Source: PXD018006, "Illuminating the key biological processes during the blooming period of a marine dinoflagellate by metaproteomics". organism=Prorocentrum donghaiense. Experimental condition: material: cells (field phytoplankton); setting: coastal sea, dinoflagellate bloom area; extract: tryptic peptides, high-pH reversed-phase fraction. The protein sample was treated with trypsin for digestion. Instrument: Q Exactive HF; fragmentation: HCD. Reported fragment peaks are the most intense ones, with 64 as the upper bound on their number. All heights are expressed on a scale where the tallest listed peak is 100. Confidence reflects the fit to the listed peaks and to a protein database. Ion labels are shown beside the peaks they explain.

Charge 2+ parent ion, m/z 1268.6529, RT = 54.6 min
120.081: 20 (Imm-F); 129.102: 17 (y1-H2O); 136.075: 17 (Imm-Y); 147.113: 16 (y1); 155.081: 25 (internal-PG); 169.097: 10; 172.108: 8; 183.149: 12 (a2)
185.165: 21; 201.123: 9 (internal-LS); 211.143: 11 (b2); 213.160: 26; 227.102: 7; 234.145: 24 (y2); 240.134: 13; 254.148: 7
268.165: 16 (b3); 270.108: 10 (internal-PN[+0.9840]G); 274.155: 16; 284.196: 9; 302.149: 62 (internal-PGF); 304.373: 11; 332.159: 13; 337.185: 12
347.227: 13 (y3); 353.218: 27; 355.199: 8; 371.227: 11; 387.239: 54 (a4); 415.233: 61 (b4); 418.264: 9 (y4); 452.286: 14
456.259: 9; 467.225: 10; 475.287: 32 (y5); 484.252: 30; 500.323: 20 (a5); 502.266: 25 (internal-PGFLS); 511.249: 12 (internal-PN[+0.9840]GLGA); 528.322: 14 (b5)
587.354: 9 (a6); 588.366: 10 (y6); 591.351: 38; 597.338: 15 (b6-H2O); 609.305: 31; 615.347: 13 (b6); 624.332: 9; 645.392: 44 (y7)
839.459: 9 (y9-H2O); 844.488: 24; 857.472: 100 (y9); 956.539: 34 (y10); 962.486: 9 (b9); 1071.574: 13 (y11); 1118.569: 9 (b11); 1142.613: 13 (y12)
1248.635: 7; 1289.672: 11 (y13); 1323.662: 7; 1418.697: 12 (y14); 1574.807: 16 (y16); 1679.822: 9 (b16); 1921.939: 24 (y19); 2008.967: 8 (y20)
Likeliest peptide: LPGFLSPSYGVEFADVPN[+0.9840]GLGALSK [firm, 98%]
Modified residues: deamidation on N18; Chemical formula: C118H178N26O36; Monoisotopic mass: 2535.2897 Da; Explained intensity: 69%; Cleavages seen: 19 of 24; Protein match: Chlorophyll a-chlorophyll c2-peridinin-protein (acpPC, A0A2U8YM03); Residues: 206-230